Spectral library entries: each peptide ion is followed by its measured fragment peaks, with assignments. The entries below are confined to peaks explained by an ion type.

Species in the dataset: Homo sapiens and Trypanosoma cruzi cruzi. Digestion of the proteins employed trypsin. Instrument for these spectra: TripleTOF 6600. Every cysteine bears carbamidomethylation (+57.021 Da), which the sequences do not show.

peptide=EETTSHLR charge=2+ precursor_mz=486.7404
110.073/17 immonium H
175.120/52 y1
231.097/81 a2
241.082/43 b2-H2O
288.201/35 y2
307.172/11 y5^2
342.129/17 b3-H2O
357.698/17 y6^2
413.710/11 y7-NH3^2
425.259/64 y3
512.291/100 y4
613.334/54 y5
696.370/12 y6-H2O
714.389/82 y6
Estimated probability: 99%

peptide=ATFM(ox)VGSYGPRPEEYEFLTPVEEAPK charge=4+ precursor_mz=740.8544
120.081/35 immonium F
129.103/2 y1-H2O
136.076/4 immonium Y
215.136/2 int. LT
244.164/6 y2
261.159/3 int. FL
293.114/2 int. EY
295.112/5 int. FM(ox)
302.149/5 b3-H2O
435.726/2 y8^2
444.246/2 y4
449.185/3 b4-H2O
455.213/4 int. PVEE
467.192/3 b4
502.268/2 b5-CH4SO
526.250/8 int. PVEEA
548.246/2 b5-H2O
556.258/2 y5-NH3
566.260/4 b5
573.287/5 y5
623.293/2 b6
672.351/5 y6
760.849/2 b14-H2O^2
769.407/100 y7
769.852/2 b14^2
851.386/2 b15^2
855.383/3 b8-H2O
870.458/35 y8
873.393/2 b8
983.531/5 y9
1130.598/2 y10
1683.761/2 b15-H2O
1812.794/3 b16-H2O
1830.804/5 b16
Estimated probability: 99%